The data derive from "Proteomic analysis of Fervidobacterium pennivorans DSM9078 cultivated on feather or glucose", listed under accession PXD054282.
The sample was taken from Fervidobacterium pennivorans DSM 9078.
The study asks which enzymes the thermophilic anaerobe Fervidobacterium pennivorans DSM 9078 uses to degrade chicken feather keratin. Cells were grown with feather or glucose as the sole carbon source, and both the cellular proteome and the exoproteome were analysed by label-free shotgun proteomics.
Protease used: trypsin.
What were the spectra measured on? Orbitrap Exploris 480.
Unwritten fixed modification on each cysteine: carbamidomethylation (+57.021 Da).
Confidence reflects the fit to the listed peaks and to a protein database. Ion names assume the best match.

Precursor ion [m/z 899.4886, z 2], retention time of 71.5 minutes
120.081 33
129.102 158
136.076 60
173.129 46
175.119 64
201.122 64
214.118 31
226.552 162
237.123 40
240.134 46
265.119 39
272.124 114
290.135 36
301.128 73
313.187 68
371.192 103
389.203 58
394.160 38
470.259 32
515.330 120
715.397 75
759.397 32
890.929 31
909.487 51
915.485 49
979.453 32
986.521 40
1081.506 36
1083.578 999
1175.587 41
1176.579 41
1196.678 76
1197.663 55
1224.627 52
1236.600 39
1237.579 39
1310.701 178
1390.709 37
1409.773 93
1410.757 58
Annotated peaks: 175.119 y(1); 515.330 y(5); 759.397 y(7); 915.485 y(9); 986.521 y(10); 1083.578 y(11); 1310.701 y(13); 1409.773 y(14); 290.135 b(3); 389.203 b(4); 715.397 b(7); 272.124 b(3)-H2O; 371.192 b(4)-H2O; 470.259 b(5)-H2O; 173.129 int TV-CO; 201.122 int TV; 214.118 int VN; 313.187 int VVN
Call: TSTVVNIPAGVEDGAVIR [99%]
Modifications: none
Molecular formula: C77H132N22O27
Theoretical neutral mass: 1796.9632 Da
Share of listed intensity explained: 64%
Bonds covered: 9 of 17
Species: Fervidobacterium pennivorans
Precursor neutral mass: 1796.963 Da
Order not fixed by the main ion series: T1-T3, N6-I7, G10-V11, E12-D13, G14-I17